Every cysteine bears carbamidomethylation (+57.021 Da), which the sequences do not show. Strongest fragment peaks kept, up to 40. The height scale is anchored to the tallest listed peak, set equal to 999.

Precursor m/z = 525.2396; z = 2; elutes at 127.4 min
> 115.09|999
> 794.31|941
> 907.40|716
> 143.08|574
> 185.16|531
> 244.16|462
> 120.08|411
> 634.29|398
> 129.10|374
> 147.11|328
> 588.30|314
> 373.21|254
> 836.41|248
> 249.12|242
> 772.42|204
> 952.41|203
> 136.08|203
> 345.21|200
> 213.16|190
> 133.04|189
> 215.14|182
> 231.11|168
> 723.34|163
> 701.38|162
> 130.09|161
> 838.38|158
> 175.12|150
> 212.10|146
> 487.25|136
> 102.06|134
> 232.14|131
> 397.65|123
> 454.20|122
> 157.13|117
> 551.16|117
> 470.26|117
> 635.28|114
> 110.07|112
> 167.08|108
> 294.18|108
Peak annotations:
102.06 → imm E
115.09 → a1
129.10 → y1-H2O
130.09 → y1-NH3
133.04 → imm C(cam)
143.08 → b1
147.11 → y1
244.16 → y2
345.21 → y3
454.20 → y7++
551.16 → int CCET
634.29 → y5
794.31 → y6
907.40 → y7
Assignment: [Carbamyl]-VLCCETPK, near certain, 99%
Elemental formula: C42H72N12O15S2 | Backbone bonds with an ion: 6 of 7 | Protein: Mucin-5AC (MUC5AC, P98088) | Measured neutral mass: 1048.465 Da | Residues whose order the peaks leave open: C4-E5

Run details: The biological source of the sample is Homo sapiens. The enzyme used for digestion was trypsin. The method of fragmentation was HCD.